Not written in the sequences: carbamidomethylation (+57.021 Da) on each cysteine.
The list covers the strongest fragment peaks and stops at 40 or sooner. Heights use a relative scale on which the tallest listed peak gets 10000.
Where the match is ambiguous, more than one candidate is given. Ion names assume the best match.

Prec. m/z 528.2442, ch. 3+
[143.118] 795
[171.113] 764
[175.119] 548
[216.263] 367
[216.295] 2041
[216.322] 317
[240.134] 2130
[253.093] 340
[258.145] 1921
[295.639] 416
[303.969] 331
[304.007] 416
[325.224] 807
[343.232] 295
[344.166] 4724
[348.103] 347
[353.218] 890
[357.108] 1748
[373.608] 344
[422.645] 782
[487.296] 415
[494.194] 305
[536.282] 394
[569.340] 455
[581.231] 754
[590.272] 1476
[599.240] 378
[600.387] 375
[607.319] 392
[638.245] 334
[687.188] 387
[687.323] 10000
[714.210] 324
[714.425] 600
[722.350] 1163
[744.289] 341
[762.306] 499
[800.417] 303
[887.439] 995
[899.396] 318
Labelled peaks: 240.134: y4++, 536.282: y5, 607.319: y6, 722.350: y7, 253.093: b2, 599.240: b6, 762.306: b7, 494.194: b5-H2O, 581.231: b6-H2O, 744.289: b7-H2O
Call: HDSATSYVDAGNAFK 99%
Formula: C68H99N19O25; Calculated monoisotopic mass: 1581.7059 Da; Bonds covered: 7 of 14; From protein: N-ethylmaleimide-sensitive factor attachment protein, beta b (napbb, F1Q9P4); Position in protein: 79-93; Organism: Danio rerio; Observed mass: 1581.711 Da; Order taken from the database: H1-D2, S3-S6, N12-K15

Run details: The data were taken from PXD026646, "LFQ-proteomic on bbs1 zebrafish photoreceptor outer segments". Taxon: Danio rerio. The sample: material: photoreceptor outer segments (retina); genotype: bbs1 knockout; time: adult, 5 months; extract: sucrose gradient enriched outer segments. Enzyme: trypsin. Instrument and fragmentation method: Q Exactive HF, HCD.